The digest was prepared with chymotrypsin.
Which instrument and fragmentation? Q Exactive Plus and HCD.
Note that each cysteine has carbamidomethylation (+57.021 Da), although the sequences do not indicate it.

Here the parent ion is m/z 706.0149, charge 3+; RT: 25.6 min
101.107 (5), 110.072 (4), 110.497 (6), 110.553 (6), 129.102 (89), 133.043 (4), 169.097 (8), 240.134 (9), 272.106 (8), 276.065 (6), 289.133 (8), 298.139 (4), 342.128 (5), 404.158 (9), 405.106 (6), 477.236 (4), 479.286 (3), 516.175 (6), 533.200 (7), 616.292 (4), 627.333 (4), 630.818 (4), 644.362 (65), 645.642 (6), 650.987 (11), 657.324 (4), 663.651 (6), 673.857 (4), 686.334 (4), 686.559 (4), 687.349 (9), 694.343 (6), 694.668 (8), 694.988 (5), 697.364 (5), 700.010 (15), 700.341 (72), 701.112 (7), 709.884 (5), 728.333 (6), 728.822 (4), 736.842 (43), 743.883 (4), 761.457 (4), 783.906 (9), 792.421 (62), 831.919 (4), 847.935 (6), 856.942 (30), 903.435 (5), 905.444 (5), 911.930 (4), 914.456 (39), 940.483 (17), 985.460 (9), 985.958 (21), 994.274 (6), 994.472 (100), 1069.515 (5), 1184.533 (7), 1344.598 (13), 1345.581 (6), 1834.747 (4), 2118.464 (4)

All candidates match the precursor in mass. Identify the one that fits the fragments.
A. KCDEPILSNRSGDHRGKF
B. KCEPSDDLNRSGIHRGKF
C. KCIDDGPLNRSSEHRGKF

A (KCDEPILSNRSGDHRGKF).

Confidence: 0.99
Matched peaks: 994.472 y17^2; 700.341 precursor-17^3; 644.362 y5; 792.421 y14^2; 736.842 b13^2; 914.456 y16^2; 856.942 y15^2; 985.958 y17-17^2; 700.010 precursor-18^3; 404.158 b3; 783.906 y14-17^2; 687.349 y12^2; 985.460 y17-18^2; 272.106 b2-17; 289.133 b2; 533.200 b4; 405.106 int. CDE; 516.175 b4-17; 847.935 y15-18^2; 728.333 b13-17^2; 276.065 int. CD; 903.435 y8; 101.107 a1; 342.128 int. DEP; 905.444 y16-18^2; 110.072 immonium H; 911.930 b16^2; 627.333 y5-17; 630.818 y11^2; 133.043 immonium C(cam)